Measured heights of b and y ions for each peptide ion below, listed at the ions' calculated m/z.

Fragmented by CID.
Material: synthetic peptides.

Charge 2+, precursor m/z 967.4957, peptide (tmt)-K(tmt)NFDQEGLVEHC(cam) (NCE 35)
316.107 | 110 "y2"
445.150 | 60 "y3"
544.218 | 60 "y4"
587.428 | 150 "b1"
610.837 | 40 "b6(2+)"
639.348 | 190 "b7(2+)"
657.302 | 30 "y5"
695.890 | 400 "b8(2+)"
701.471 | 90 "b2"
714.324 | 160 "y6"
745.424 | 400 "b9(2+)"
809.946 | 999 "b10(2+)"
843.367 | 50 "y7"
848.539 | 100 "b3"
878.475 | 799 "b11(2+)"
1086.452 | 30 "y9"
1091.625 | 70 "b5"
1220.668 | 200 "b6"
1233.521 | 20 "y10"
1277.689 | 50 "b7"
1347.563 | 40 "y11"
1390.773 | 160 "b8"
1489.842 | 250 "b9"
1618.884 | 240 "b10"

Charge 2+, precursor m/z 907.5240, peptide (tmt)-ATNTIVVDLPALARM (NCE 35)
301.207 | 20 "b1"
402.255 | 20 "b2"
516.298 | 50 "b3"
561.318 | 10 "y5"
599.355 | 30 "y11(2+)"
617.346 | 110 "b4"
658.370 | 110 "y6"
730.430 | 170 "b5"
771.455 | 999 "y7"
829.498 | 160 "b6"
832.998 | 140 "b14(2+)"
886.482 | 110 "y8"
928.567 | 90 "b7"
985.550 | 90 "y9"
1043.593 | 759 "b8"
1084.618 | 130 "y10"
1156.677 | 100 "b9"
1197.702 | 60 "y11"
1298.750 | 40 "y12"
1324.767 | 10 "b11"
1412.793 | 30 "y13"
1513.841 | 50 "y14"

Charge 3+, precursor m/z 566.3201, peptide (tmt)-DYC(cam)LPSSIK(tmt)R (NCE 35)
175.119 | 67 "y1"
323.234 | 44 "y3(2+)"
345.197 | 289 "b1"
366.750 | 67 "y4(2+)"
458.793 | 266 "y6(2+)"
508.260 | 133 "b2"
515.335 | 244 "y7(2+)"
595.350 | 89 "y8(2+)"
668.291 | 377 "b3"
676.882 | 999 "y9(2+)"
732.493 | 44 "y4"
761.921 | 799 "b9(2+)"
781.375 | 444 "b4"
819.525 | 44 "y5"
916.578 | 155 "y6"

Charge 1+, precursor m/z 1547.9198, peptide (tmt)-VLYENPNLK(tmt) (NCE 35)
442.323 | 50 "b2"
489.360 | 70 "y2"
603.403 | 30 "y3"
605.386 | 130 "b3"
700.456 | 999 "y4"
734.429 | 380 "b4"
814.498 | 569 "y5"
848.472 | 749 "b5"
943.541 | 200 "y6"
945.524 | 150 "b6"
1059.567 | 460 "b7"
1106.604 | 340 "y7"
1172.651 | 829 "b8"
1219.688 | 619 "y8"

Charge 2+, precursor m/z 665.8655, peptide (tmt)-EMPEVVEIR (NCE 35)
288.203 | 579 "y2"
359.213 | 350 "b1"
417.246 | 20 "y3"
421.243 | 10 "y7(2+)"
486.763 | 20 "y8(2+)"
490.253 | 400 "b2"
516.314 | 50 "y4"
587.306 | 30 "b3"
615.382 | 380 "y5"
716.349 | 410 "b4"
744.425 | 20 "y6"
815.417 | 370 "b5"
841.478 | 559 "y7"
914.485 | 320 "b6"
972.518 | 290 "y8"
1043.528 | 999 "b7"
1156.612 | 160 "b8"

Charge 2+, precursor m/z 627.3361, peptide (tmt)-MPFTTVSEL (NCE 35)
261.145 | 74 "y2"
348.177 | 333 "y3"
361.211 | 185 "b1"
447.245 | 148 "y4"
458.263 | 37 "b2"
548.293 | 370 "y5"
605.332 | 111 "b3"
649.340 | 74 "y6"
706.380 | 111 "b4"
796.409 | 74 "y7"
807.427 | 185 "b5"
893.461 | 148 "y8"
906.496 | 999 "b6"
993.528 | 259 "b7"
1122.570 | 111 "b8"

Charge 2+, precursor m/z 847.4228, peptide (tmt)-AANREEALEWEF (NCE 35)
301.207 | 30 "b1"
372.244 | 10 "b2"
450.740 | 80 "b6(2+)"
481.208 | 20 "y3"
486.287 | 60 "b3"
542.801 | 50 "b8(2+)"
607.322 | 420 "b9(2+)"
610.251 | 20 "y4"
642.388 | 30 "b4"
661.804 | 10 "y10(2+)"
700.362 | 390 "b10(2+)"
723.335 | 30 "y5"
764.883 | 999 "b11(2+)"
771.431 | 50 "b5"
794.372 | 380 "y6"
900.474 | 70 "b6"
971.511 | 60 "b7"
1084.595 | 120 "b8"
1213.637 | 170 "b9"
1322.601 | 20 "y10"
1393.638 | 30 "y11"
1399.717 | 40 "b10"

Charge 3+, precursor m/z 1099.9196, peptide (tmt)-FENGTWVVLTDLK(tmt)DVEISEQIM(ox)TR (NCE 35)
377.239 | 77 "b1"
847.453 | 77 "y12(2+)"
880.419 | 154 "y7"
903.995 | 538 "y13(2+)"
961.509 | 77 "y14(2+)"
964.473 | 154 "b6"
981.559 | 307 "b13(2+)"
993.503 | 230 "y8"
1012.033 | 77 "y15(2+)"
1039.072 | 768 "b14(2+)"
1063.541 | 538 "b7"
1068.575 | 999 "y16(2+)"
1088.606 | 77 "b15(2+)"
1122.546 | 77 "y9"
1153.128 | 461 "b16(2+)"
1162.609 | 154 "b8"
1209.670 | 154 "b17(2+)"
1221.614 | 154 "y10"
1253.186 | 154 "b18(2+)"
1260.683 | 77 "y19(2+)"
1317.707 | 230 "b19(2+)"
1336.641 | 77 "y11"
1381.736 | 77 "b20(2+)"
1396.739 | 154 "y22(2+)"
1461.260 | 154 "y23(2+)"
1491.768 | 307 "b11"
1562.320 | 154 "b23(2+)"

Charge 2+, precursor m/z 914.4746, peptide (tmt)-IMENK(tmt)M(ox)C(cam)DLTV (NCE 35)
343.254 | 60 "b1"
474.295 | 30 "b2"
537.823 | 30 "b5(2+)"
556.288 | 20 "y7(2+)"
603.337 | 110 "b3"
611.340 | 30 "b6(2+)"
613.310 | 30 "y8(2+)"
691.356 | 30 "b7(2+)"
717.380 | 879 "b4"
743.351 | 20 "y10(2+)"
748.869 | 999 "b8(2+)"
754.311 | 40 "y6"
805.411 | 370 "b9(2+)"
855.935 | 360 "b10(2+)"
1074.638 | 40 "b5"
1221.674 | 10 "b6"
1225.612 | 50 "y8"
1354.654 | 20 "y9"
1485.695 | 50 "y10"
1609.815 | 20 "b9"

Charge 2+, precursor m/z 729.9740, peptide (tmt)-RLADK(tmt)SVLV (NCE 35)
330.239 | 10 "y3"
343.213 | 50 "b4(2+)"
386.271 | 110 "b1"
387.768 | 10 "y5(2+)"
445.281 | 20 "y6(2+)"
480.800 | 10 "y7(2+)"
499.355 | 30 "b2"
521.842 | 80 "b5(2+)"
537.342 | 10 "y8(2+)"
565.358 | 110 "b6(2+)"
570.393 | 60 "b3"
614.893 | 410 "b7(2+)"
671.435 | 799 "b8(2+)"
685.419 | 999 "b4"
774.529 | 779 "y5"
889.556 | 40 "y6"
960.593 | 20 "y7"
1073.677 | 90 "y8"
1129.709 | 20 "b6"
1228.778 | 20 "b7"

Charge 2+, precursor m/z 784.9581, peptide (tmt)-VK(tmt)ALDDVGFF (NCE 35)
329.239 | 20 "b1"
493.326 | 390 "b5(2+)"
550.839 | 999 "b6(2+)"
600.374 | 330 "b7(2+)"
628.884 | 729 "b8(2+)"
686.497 | 30 "b2"
702.419 | 500 "b9(2+)"
757.534 | 40 "b3"
870.618 | 20 "b4"
985.645 | 40 "b5"
1100.672 | 50 "b6"
1199.740 | 20 "b7"
1240.677 | 30 "y9"
1256.761 | 30 "b8"